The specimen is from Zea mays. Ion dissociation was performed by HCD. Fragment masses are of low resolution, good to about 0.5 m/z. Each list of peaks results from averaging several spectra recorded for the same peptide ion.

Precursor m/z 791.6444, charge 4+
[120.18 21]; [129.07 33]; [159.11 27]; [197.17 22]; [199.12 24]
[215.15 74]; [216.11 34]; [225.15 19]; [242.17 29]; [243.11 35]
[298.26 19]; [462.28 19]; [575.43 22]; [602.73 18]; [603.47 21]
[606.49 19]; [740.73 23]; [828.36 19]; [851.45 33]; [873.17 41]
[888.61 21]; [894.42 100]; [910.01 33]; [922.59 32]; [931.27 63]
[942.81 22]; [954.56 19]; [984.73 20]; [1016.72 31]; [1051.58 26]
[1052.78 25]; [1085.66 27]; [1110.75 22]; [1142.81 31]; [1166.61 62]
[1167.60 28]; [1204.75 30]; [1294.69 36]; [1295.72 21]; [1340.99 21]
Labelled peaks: [(894.42, "y_22³⁺"), (215.15, "a_2"), (1166.61, "y_9"), (1294.69, "y_10"), (243.11, "b_2"), (851.45, "y_6"), (922.59, "y_7"), (1016.72, "y_16²⁺"), (1142.81, "y_18²⁺"), (1167.60, "y_9 isotope"), (159.11, "imm(W)"), (1051.58, "y_8"), (575.43, "y_4"), (120.18, "imm(F)"), (1340.99, "y_22²⁺"), (1295.72, "y_10 isotope"), (225.15, "b_2-H2O"), (462.28, "y_3"), (828.36, "y_20³⁺"), (602.73, "b_11²⁺")]
Plausible peptides:
  EIIQPTVVDHASFM[Oxidation]VWKDEAFEIWTR (high, 95%)
PTMs: oxidation on M14 | Formula: C146H215N35O42S | Calculated mass: 3162.5485 Da | Intensity explained: 55% | Protein match: Methylenetetrahydrofolate reductase (NADH) 1 (Q9SE94) | Residues: 524-549 | Order not shown by the fragments: E1-I2, I3-Q4, P5-T6, D9-H10, S12-W16, F21-E22, W24-R26